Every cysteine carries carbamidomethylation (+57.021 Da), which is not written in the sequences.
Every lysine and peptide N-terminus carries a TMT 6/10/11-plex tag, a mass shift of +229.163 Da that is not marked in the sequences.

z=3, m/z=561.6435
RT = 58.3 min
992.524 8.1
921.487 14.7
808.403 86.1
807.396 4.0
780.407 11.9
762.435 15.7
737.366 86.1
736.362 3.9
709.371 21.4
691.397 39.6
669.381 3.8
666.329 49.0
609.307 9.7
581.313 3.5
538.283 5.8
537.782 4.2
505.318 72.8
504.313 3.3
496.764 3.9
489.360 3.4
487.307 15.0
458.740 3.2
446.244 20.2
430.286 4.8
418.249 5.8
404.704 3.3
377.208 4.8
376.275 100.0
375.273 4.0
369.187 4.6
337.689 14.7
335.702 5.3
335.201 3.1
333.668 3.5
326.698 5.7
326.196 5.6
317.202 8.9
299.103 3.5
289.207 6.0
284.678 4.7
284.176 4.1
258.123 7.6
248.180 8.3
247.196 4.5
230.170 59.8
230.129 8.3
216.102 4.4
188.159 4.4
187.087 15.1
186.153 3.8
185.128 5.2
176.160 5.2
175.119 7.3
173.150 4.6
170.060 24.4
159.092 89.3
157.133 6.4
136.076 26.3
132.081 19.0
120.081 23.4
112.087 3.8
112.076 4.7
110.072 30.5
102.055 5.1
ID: SEYGAALAWEK (confident)
Modified residues: only the fixed ones; Formula: C72[13C]8H121N15[15N]2O22; Calculated mass: 1681.9081 Da; Mass error: +0.3 ppm; Share of listed intensity explained: 76%; Cleavages seen: 10 of 10; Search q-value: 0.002; Protein match: Complement component C6 (C6, P13671)
Ion assignments: 102.06 [imm(E)] | 136.08 [imm(Y)] | 157.13 [int AL-CO] | 159.09 [imm(W)] | 185.13 [int AL] | 230.13 [int AW-CO] | 230.17 [intact tag] | 258.12 [int AW] | 289.21 [a1] | 317.20 [b1] | 337.69 [y3-NH3++] | 376.28 [y1] | 418.25 [a2] | 446.24 [b2] | 487.31 [y2-H2O] | 505.32 [y2] | 581.31 [a3] | 609.31 [b3] | 666.33 [b4] | 691.40 [y3] | 709.37 [a5] | 737.37 [b5] | 762.44 [y4] | 780.41 [a6] | 808.40 [b6] | 921.49 [b7] | 992.52 [b8]

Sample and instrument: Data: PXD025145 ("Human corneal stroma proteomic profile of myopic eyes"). organism=Homo sapiens. The sample: run type: fraction series; material: corneal stroma tissue (surgical lenticule); clinical group: myopia; tmt channels: low myopia (3 pools) and high myopia (3 pools); fraction: fraction 8. Protein cleavage by trypsin. Tandem mass spectra were obtained on Q Exactive by means of HCD fragmentation.